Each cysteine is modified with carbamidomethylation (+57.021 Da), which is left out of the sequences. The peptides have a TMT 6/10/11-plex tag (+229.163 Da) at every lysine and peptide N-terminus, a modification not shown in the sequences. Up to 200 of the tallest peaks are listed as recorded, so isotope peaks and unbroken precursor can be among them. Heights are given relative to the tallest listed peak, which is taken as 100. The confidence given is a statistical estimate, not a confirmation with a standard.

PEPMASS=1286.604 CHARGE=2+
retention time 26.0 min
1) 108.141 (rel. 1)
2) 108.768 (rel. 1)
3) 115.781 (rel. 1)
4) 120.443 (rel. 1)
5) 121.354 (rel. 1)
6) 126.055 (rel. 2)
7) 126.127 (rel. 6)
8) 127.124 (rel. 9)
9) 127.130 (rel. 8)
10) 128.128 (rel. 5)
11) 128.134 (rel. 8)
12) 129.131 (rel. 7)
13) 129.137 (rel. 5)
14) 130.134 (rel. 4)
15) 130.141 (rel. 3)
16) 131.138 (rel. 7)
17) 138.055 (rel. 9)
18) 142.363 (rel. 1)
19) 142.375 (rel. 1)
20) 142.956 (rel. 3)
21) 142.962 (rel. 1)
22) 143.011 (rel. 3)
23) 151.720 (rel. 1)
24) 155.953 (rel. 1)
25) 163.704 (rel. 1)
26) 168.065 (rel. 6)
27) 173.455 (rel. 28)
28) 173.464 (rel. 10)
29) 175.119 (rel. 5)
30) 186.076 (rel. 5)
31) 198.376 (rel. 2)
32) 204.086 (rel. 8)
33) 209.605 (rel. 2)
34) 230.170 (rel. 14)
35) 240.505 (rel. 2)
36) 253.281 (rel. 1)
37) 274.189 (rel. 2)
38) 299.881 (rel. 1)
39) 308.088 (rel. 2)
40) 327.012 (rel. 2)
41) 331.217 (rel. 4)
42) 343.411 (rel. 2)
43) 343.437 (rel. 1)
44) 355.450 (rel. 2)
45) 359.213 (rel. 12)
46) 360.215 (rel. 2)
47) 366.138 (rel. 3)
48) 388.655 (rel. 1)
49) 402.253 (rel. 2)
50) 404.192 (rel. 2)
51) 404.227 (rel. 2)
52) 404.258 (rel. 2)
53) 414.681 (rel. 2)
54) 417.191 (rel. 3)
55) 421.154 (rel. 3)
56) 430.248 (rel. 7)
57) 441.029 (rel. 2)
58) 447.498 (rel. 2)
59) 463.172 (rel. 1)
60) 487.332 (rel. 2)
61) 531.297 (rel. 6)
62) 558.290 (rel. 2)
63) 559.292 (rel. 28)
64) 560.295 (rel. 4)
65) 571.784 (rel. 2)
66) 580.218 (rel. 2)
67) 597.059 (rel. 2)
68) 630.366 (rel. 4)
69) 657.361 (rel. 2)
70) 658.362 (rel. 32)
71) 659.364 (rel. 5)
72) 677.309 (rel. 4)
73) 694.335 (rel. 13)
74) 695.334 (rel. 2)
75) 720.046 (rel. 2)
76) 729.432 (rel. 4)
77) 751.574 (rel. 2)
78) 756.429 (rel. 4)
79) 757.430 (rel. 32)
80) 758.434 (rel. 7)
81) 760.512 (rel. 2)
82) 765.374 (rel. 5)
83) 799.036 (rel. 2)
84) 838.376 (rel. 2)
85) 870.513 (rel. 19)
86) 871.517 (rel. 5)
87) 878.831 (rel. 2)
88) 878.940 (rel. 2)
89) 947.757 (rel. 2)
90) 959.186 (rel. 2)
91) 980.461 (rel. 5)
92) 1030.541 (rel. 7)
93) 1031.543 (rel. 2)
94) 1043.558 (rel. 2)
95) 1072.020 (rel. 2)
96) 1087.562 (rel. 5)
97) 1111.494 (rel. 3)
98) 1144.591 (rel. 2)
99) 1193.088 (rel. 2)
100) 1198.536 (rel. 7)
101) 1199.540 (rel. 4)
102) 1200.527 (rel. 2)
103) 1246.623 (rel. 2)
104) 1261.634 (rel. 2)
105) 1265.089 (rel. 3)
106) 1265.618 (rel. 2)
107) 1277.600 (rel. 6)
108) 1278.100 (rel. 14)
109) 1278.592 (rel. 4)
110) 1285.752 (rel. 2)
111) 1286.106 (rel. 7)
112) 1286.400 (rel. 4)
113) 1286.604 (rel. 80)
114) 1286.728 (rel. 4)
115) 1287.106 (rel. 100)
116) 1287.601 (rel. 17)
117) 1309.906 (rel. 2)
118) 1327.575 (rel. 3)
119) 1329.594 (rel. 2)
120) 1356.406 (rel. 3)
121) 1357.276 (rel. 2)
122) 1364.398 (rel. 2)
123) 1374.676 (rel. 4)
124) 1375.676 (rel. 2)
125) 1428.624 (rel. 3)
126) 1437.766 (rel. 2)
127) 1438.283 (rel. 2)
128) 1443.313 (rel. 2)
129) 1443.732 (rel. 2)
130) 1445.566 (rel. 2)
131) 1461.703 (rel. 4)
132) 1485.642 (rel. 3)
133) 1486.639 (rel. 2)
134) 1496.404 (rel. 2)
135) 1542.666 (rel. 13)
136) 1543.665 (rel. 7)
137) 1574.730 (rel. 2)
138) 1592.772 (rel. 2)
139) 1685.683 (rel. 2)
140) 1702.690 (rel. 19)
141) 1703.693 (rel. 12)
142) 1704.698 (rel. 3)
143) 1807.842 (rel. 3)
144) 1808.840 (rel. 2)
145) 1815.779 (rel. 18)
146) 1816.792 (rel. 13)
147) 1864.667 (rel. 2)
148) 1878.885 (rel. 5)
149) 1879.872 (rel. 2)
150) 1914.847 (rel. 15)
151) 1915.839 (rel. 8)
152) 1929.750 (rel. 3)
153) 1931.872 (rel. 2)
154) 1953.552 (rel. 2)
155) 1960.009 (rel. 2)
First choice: EAEVVLCGGTESMSQAPYCVR
Assignment confidence: 0.99
Modified residues: only the fixed ones
Molecular formula: C104[13C]4H175N28[15N]O37S3
Calculated monoisotopic mass: 2571.1970 Da
Intensity explained: 77%
Bond coverage: 17 of 20
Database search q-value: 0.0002
Protein's organism: Homo sapiens
Precursor neutral mass: 2571.193 Da
Annotation: y1 = 175.119, y2 = 274.189, y5 = 694.335, y6 = 765.374, y8 = 980.461, y9 = 1111.494, y10 = 1198.536, y11 = 1327.575, y12 = 1428.624, y13 = 1485.642, y14 = 1542.666, y15 = 1702.690, y16 = 1815.779, y17 = 1914.847, b1 = 359.213, b2 = 430.248, b3 = 559.292, b4 = 658.362, b5 = 757.430, b6 = 870.513, b7 = 1030.541, b8 = 1087.562, b9 = 1144.591, b11 = 1374.676, b12 = 1461.703, b15 = 1807.842, b16 = 1878.885, y3-NH3 = 417.191, y5-NH3 = 677.309, y15-NH3 = 1685.683, b13-H2O = 1574.730, a1 = 331.217, a2 = 402.253, a3 = 531.297, a4 = 630.366, a5 = 729.432, precursor-H2O++ = 1277.600, precursor-NH3++ = 1278.100, precursor++ = 1286.604, internal PYC = 421.154, intact tag = 230.170, tag reporter = 126.127, tag reporter = 127.124, tag reporter = 127.130, tag reporter = 128.128, tag reporter = 128.134, tag reporter = 129.131, tag reporter = 129.137, tag reporter = 130.134, tag reporter = 130.141, tag reporter = 131.138, b1 isotope = 360.215, b3 isotope = 560.295, b4 isotope = 659.364, y5 isotope = 695.334, b5 isotope = 758.434, b6 isotope = 871.517, b7 isotope = 1031.543, y10 isotope = 1199.540, precursor-NH3++ isotope = 1278.592, precursor++ isotope = 1287.106, precursor++ 2nd isotope = 1287.601, b11 isotope = 1375.676, y13 isotope = 1486.639, y14 isotope = 1543.665, y15 isotope = 1703.693, y15 2nd isotope = 1704.698, b15 isotope = 1808.840, y16 isotope = 1816.792, y17 isotope = 1915.839

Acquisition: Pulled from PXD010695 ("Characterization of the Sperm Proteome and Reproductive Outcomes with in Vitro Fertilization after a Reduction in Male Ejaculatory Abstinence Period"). Sample from Homo sapiens. Conditions of this sample: material: sperm from semen; clinical group: normal. Digested with trypsin. Instrument: Orbitrap Fusion; fragmentation: HCD.